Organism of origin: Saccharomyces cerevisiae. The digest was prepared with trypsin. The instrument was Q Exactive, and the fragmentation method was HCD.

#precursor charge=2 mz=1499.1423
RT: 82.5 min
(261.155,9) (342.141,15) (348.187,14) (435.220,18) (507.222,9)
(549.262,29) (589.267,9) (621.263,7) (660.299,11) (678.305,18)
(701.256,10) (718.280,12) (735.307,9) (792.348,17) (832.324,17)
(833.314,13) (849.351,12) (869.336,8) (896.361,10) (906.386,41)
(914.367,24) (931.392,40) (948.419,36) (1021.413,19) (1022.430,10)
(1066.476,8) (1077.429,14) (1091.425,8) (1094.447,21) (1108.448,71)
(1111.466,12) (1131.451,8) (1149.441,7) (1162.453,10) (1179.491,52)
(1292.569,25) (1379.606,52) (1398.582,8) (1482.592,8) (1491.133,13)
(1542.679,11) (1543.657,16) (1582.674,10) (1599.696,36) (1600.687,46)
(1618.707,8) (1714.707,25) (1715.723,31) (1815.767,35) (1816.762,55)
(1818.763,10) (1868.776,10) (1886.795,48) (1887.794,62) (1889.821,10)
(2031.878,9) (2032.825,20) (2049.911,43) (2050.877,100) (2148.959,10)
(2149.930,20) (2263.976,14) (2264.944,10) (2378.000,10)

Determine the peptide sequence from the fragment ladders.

For precursor m/z 1499.1423 and charge 2+: neutral mass 2996.270 Da.

y ladder, read from the C-terminal end, beginning with water plus a proton (19.018):
y2 261.155: +242.137 = a gap that may be E + L/I, or K + N (this step gives no order)
y3 348.187: +87.032 = S
y4 435.220: +87.033 = S
y5 549.262: +114.042 = N
y6 678.305: +129.043 = E
y7 792.348: +114.043 = N
y8 906.386: +114.038 = N
y9 1021.413: +115.027 = D
y10 1108.448: +87.035 = S
y11 1179.491: +71.043 = A
y12 1292.569: +113.078 = L/I
y13 1379.606: +87.037 = S
y14 1542.679: +163.073 = Y
y15 1599.696: +57.017 = G
y16 1714.707: +115.011 = D
y17 1815.767: +101.060 = T
y18 1886.795: +71.028 = A
From the last y ion to the whole peptide (MH+): 1110.48 = an unread stretch

b ions read from the N-terminal end; the starting point is a proton (1.007):
b ion 507.222: +506.215 = an unread stretch
b ion 621.263: +114.041 = N
b ion 735.307: +114.044 = N
b ion 849.351: +114.044 = N
b ion 948.419: +99.068 = V
b ion 1111.466: +163.047 = Y
b ion 1398.582: +287.116 = a gap that may be T + W (this step gives no order)
b ion 1889.821: +491.239 = an unread stretch

These singly charged ions give only part of the sequence: [506.215 Da]NNNVYATDGYSLASDNNENSS[242.137 Da]. Mass does not tell L from I, so L stands for either.

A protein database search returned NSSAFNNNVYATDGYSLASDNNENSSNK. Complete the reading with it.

- NSSAF: calculated 506.213, observed 506.215
- NK: calculated 242.138, observed 242.137
Peptide mass: 2996.266 Da (calculated).

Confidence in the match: very strong
Fragment matches: y2 = 261.155, y3 = 348.187, y4 = 435.220, y5 = 549.262, y6 = 678.305, y7 = 792.348, y8 = 906.386, y9 = 1021.413, y10 = 1108.448, y11 = 1179.491, y12 = 1292.569, y13 = 1379.606, y14 = 1542.679, y15 = 1599.696, y16 = 1714.707, y17 = 1815.767, y18 = 1886.795, y20 = 2148.959, b5 = 507.222, b6 = 621.263, b7 = 735.307, b8 = 849.351, b9 = 948.419, b10 = 1111.466, b13 = 1398.582, b15 = 1618.707, b17 = 1818.763, b18 = 1889.821, y6-H2O = 660.299, y10-NH3 = 1091.425, y11-NH3 = 1162.453, y15-NH3 = 1582.674, y18-H2O = 1868.776, y19-H2O = 2031.878, y19-NH3 = 2032.825, y20-NH3 2+ = 1066.476, b4-H2O = 342.141, b7-NH3 = 718.280, b8-NH3 = 832.324, b9-NH3 = 931.392, b10-NH3 = 1094.447, b15-H2O = 1600.687, y16 isotope = 1715.723, y17 isotope = 1816.762, y18 isotope = 1887.794